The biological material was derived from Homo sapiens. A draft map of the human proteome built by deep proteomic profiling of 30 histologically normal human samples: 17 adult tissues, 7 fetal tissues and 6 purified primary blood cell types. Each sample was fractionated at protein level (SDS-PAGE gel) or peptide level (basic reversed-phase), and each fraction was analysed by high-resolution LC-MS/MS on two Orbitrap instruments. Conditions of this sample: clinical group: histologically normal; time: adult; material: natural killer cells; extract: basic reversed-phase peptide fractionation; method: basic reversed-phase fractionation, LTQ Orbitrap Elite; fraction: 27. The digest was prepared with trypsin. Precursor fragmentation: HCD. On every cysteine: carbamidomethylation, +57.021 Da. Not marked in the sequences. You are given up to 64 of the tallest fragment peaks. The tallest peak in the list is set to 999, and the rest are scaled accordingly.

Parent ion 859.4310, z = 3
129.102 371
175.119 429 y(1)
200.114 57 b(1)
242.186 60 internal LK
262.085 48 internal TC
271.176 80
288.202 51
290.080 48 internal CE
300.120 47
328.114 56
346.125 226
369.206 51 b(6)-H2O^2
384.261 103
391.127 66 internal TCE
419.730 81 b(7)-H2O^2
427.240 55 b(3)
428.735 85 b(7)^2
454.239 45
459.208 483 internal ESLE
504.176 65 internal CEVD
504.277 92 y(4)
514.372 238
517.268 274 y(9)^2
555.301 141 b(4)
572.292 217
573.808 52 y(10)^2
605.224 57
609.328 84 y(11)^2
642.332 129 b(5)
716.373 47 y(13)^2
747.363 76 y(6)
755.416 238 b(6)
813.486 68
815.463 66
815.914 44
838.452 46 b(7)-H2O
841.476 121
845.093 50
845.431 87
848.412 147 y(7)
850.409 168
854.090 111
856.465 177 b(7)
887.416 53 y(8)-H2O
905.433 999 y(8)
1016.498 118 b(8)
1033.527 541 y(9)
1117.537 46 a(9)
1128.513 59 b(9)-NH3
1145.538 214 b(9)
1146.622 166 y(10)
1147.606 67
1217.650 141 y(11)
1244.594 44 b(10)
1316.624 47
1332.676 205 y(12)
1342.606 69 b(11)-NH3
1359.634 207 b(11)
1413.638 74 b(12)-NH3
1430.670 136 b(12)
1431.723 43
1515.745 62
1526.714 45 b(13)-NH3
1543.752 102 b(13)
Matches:
1. [Carbamyl]-RQVQSLTCEVDALKGTNESLER [98%]
Mass error: +2.0 ppm; Share of listed intensity explained: 72%; Bonds covered: 17 of 21; Taxon: Homo sapiens; Neutral mass: 2575.271 Da; Residues the ladder does not order: Q2-V3, N17-E18, S19-E21